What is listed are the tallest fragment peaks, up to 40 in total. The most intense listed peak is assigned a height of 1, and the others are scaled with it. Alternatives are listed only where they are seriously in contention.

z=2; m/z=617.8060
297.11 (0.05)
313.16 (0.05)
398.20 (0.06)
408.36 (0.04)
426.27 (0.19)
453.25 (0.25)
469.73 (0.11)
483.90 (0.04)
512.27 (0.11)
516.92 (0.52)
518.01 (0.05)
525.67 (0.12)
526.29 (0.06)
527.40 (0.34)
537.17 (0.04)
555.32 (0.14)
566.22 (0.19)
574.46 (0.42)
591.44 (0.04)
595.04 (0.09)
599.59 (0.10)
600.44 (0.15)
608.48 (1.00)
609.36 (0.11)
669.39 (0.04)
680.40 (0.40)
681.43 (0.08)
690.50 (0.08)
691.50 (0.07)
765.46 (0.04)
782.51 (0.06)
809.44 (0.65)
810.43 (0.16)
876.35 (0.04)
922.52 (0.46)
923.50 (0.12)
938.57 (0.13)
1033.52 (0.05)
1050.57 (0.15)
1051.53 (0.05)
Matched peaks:
m/z 297.11: y2+
m/z 313.16: b3+
m/z 398.20: a4+
m/z 408.36: b4-H2O+
m/z 426.27: b4+
m/z 453.25: y3+
m/z 469.73: b8++
m/z 516.92: y8-H2O++
m/z 525.67: y8++
m/z 527.40: b9++
m/z 537.17: b5-H2O+
m/z 555.32: b5+
m/z 566.22: y4+
m/z 574.46: y9++
m/z 608.48: precursor-H2O++
m/z 669.39: b6+
m/z 680.40: y5+
m/z 681.43: y5+ isotope
m/z 765.46: b7-NH3+
m/z 782.51: b7+
m/z 809.44: y6+
m/z 810.43: y6+ isotope
m/z 922.52: y7+
m/z 923.50: y7+ isotope
m/z 938.57: b8+
m/z 1033.52: y8-NH3+
m/z 1050.57: y8+
m/z 1051.53: y8+ isotope
Proposed sequence: SPQLENLRDY
Est. probability: 99%
Alternatives: n/a
Chemical formula: C53H83N15O19
Calculated mass: 1233.5990 Da
Precursor mass error: -1.2 ppm
Matched intensity: 86%
Cleavages seen: 9 of 9
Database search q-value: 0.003
Peptide ends: one end was not made by the enzyme

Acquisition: Digested with trypsin. Which instrument and fragmentation? LTQ Orbitrap Velos and CID. Fragment m/z values are accurate only to about 0.5.